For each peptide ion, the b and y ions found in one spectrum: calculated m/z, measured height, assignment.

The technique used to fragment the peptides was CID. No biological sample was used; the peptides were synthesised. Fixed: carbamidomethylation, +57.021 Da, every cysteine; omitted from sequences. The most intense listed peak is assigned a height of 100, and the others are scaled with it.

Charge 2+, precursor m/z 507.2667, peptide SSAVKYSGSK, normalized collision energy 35
147.11	7	y1
175.07	13	b2
234.14	4	y2
246.11	29	b3
291.17	9	y3
335.18	7	y6 2+
345.18	18	b4
378.20	18	y4
384.72	16	y7 2+
390.70	4	b8 2+
420.23	96	y8 2+
434.21	2	b9 2+
463.75	44	y9 2+
473.27	7	b5
541.26	80	y5
636.34	9	b6
669.36	100	y6
723.37	4	b7
768.43	56	y7
780.39	7	b8
839.46	31	y8
867.42	13	b9

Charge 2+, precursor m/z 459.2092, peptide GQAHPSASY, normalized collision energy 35
182.08	66	y1
186.09	11	b2
257.12	4	b3
269.11	51	y2
340.15	3	y3
366.67	5	y7 2+
368.67	17	b8 2+
394.18	40	b4
427.18	12	y4
430.70	1	y8 2+
491.24	1	b5
524.24	43	y5
578.27	6	b6
649.31	65	b7
661.29	7	y6
732.33	29	y7
736.34	100	b8

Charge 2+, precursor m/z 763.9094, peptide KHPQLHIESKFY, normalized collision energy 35
266.16	6	b2
329.15	2	y2
363.21	1	b3
457.24	2	y3
491.27	1	b4
492.27	2	b8 2+
535.79	9	b9 2+
544.28	8	y4
582.81	2	y9 2+
599.84	35	b10 2+
604.36	5	b5
631.33	10	y10 2+
673.32	100	y5
699.86	56	y11 2+
741.42	6	b6
786.40	4	y6
854.50	8	b7
923.46	6	y7
983.54	14	b8
1036.55	4	y8
1070.57	5	b9
1164.60	2	y9
1198.67	3	b10
1261.66	47	y10

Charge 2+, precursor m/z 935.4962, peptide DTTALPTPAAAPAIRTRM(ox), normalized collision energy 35
684.87	5	y13 2+
852.97	14	b17 2+
860.48	5	y7
877.98	100	y17 2+

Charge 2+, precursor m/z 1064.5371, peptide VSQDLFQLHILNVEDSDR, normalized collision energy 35
377.18	21	y3
492.20	14	y4
621.25	17	y5
647.86	7	b11 2+
690.35	3	b6
720.32	14	y6
793.40	7	y13 2+
818.40	7	b7
818.94	3	b14 2+
834.36	41	y7
849.94	38	y14 2+
907.46	7	y15 2+
931.49	14	b8
947.44	86	y8
971.49	7	y16 2+
1015.00	10	y17 2+
1068.55	10	b9
1181.63	45	b10
1197.59	100	y10
1294.72	28	b11
1310.67	38	y11
1408.76	10	b12
1438.73	24	y12
1507.83	14	b13
1585.80	17	y13
1636.87	7	b14
1751.90	21	b15
1953.96	7	b17

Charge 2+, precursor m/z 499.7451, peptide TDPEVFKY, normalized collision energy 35
182.08	10	y1
217.08	18	b2
310.18	4	y2
391.71	100	y6 2+
409.21	6	b7 2+
443.18	1	b4
457.24	4	y3
542.25	4	b5
556.31	2	y4
689.31	5	b6
782.41	46	y6
817.41	10	b7

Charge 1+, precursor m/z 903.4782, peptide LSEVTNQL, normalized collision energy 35
260.16	2	y2
330.17	2	b3
374.20	9	y3
429.23	7	b4
475.25	29	y4
530.28	7	b5
574.32	14	y5
644.33	34	b6
703.36	11	y6
772.38	100	b7
790.39	8	y7

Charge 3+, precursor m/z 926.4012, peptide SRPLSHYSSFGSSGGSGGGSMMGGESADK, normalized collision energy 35
333.18	4	y3
339.69	4	b6 2+
341.19	4	b3
397.67	2	y8 2+
420.21	30	y4
421.22	14	b7 2+
454.28	14	b4
464.74	19	b8 2+
508.25	11	b9 2+
535.22	3	y11 2+
541.31	16	b5
549.25	8	y5
563.73	4	y12 2+
581.79	13	b10 2+
592.24	6	y13 2+
606.27	23	y6
610.30	27	b11 2+
635.76	4	y14 2+
653.81	14	b12 2+
663.29	87	y7
664.27	16	y15 2+
678.37	46	b6
692.78	4	y16 2+
697.33	25	b13 2+
725.84	28	b14 2+
736.29	14	y17 2+
754.35	48	b15 2+
779.81	11	y18 2+
794.33	73	y8
797.87	71	b16 2+
808.32	13	y19 2+
826.38	44	b17 2+
841.43	52	b7
854.89	58	b18 2+
881.85	35	y20 2+
883.40	43	b19 2+
928.46	1	b8
968.89	16	y22 2+
992.43	55	b21 2+
1012.41	29	y10
1015.50	16	b9
1050.42	22	y23 2+
1057.95	87	b22 2+
1069.43	42	y11
1086.47	31	b23 2+
1114.98	15	b24 2+
1118.95	25	y24 2+
1126.45	49	y12
1162.56	56	b10
1179.50	63	b25 2+
1183.47	100	y13
1219.59	19	b11
1223.01	22	b26 2+
1258.53	47	b27 2+
1267.53	63	y27 2+
1270.50	45	y14
1306.62	17	b12
1316.05	68	b28 2+
1327.53	35	y15
1384.55	54	y16
1393.65	9	b13
1450.67	6	b14
1471.58	25	y17
1507.69	5	b15
1558.61	15	y18
1594.72	3	b16
1615.63	29	y19
1651.75	2	b17
1762.70	8	y20
1849.73	4	y21
1936.76	8	y22

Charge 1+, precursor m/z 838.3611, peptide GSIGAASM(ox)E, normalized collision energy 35
295.10	16	y2
382.13	50	y3
386.20	3	b5
453.16	35	y4
457.24	17	b6
524.20	19	y5
544.27	17	b7
581.22	100	y6
691.31	41	b8
694.31	59	y7

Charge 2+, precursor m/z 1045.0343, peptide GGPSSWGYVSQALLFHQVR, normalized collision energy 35
386.17	1	b5
402.25	8	y3
539.30	41	y4
556.32	2	y9 2+
572.25	4	b6
599.84	6	y10 2+
629.27	4	b7
649.37	4	y11 2+
686.37	71	y5
730.90	2	y12 2+
759.41	12	y13 2+
792.33	6	b8
799.46	53	y6
844.41	4	b16 2+
852.45	26	y14 2+
891.40	11	b9
895.97	12	y15 2+
908.44	11	b17 2+
912.54	39	y7
939.49	5	y16 2+
957.98	6	b18 2+
978.43	11	b10
983.58	45	y8
988.01	38	y17 2+
1016.52	21	y18 2+
1106.49	7	b11
1111.64	26	y9
1177.53	8	b12
1198.67	100	y10
1290.61	11	b13
1297.74	58	y11
1403.70	12	b14
1460.80	22	y12
1517.82	51	y13
1550.76	14	b15
1687.82	13	b16
1703.90	7	y14
1790.93	2	y15
1815.88	7	b17
1877.97	2	y16
1914.95	25	b18

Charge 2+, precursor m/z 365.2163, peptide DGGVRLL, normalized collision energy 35
132.10	23	y1
173.06	20	b2
230.08	10	b3
243.13	2	b5 2+
245.19	17	y2
250.68	6	y4 2+
279.19	4	y5 2+
299.67	11	b6 2+
307.70	13	y6 2+
329.15	21	b4
401.29	100	y3
485.25	11	b5
500.36	20	y4
557.38	47	y5
598.33	33	b6
614.40	6	y6

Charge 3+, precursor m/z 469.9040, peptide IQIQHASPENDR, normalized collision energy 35
175.12	1	y1
242.15	14	b2
310.68	2	b5 2+
315.65	16	y5 2+
346.20	4	b6 2+
355.23	2	b3
359.16	2	y6 2+
389.71	14	b7 2+
404.19	3	y3
438.24	5	b8 2+
463.21	14	y8 2+
502.76	1	b9 2+
527.24	4	y9 2+
533.23	2	y4
583.78	100	y10 2+
617.30	2	b11 2+
620.35	2	b5
630.28	20	y5
647.81	25	y11 2+
717.32	6	y6
778.42	5	b7
788.35	2	y7
925.41	1	y8

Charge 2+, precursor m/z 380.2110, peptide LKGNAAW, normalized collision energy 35
205.10	67	y1
242.19	10	b2
276.13	7	y2
278.17	2	b6 2+
299.21	1	b3
323.67	2	y6 2+
347.17	3	y3
413.25	3	b4
461.21	3	y4
484.29	8	b5
518.24	12	y5
555.32	100	b6
646.33	5	y6

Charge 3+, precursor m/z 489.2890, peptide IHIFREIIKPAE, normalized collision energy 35
148.06	2	y1
219.10	1	y2
251.15	15	b2
316.15	4	y3
334.21	1	b5 2+
364.23	4	b3
398.73	3	b6 2+
400.23	2	y7 2+
444.25	3	y4
455.27	5	b7 2+
511.81	1	b8 2+
551.82	16	y9 2+
557.33	2	y5
575.86	1	b9 2+
608.36	100	y10 2+
659.90	3	b11 2+
676.89	9	y11 2+